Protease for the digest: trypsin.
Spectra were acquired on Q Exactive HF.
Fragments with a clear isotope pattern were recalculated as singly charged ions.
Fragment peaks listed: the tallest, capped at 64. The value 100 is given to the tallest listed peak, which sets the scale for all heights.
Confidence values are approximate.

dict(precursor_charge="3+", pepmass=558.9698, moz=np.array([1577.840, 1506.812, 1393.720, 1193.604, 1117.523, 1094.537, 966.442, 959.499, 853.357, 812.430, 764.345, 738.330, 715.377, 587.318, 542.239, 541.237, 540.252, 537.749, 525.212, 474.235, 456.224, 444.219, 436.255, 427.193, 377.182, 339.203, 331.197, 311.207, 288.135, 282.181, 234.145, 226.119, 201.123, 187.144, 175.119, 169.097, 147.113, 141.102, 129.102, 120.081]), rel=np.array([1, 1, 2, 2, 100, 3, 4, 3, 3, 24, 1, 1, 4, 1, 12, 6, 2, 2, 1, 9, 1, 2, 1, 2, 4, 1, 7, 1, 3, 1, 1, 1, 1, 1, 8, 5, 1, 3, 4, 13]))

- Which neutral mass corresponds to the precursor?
  M = (m/z − 1.00728) × 3 = 1673.888 Da.

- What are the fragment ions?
  147.113 -> y1 +K | 234.145 -> y2 +S | 331.197 -> y3 +P | 288.135 -> y5^2 +ED | 738.330 -> y6 +Y | 853.357 -> y7 +D | 966.442 -> y8 +L | 1094.537 -> y9 +K | 1193.604 -> y10 +V | 1393.720 -> y12 +TV | 1506.812 -> y13 +I | 1577.840 -> y14 +A | 169.097 -> b2 +PA | 282.181 -> b3 +I | 129.102 -> y1-H2O | 141.102 -> a2

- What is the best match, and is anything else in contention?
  {"PAITVVKLDYEDPSK": "confident"}

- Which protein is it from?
  YNCE-like beta-propeller domain-containing protein (NCAV_0415, A0A2K5APS5), residues 606 to 620.

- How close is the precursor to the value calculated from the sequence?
  We calculate m/z 558.9698, so the error is 0.0 ppm.

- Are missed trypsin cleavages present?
  Yes, 1; the enzyme did not cut after K7.

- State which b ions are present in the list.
  b2 and b3.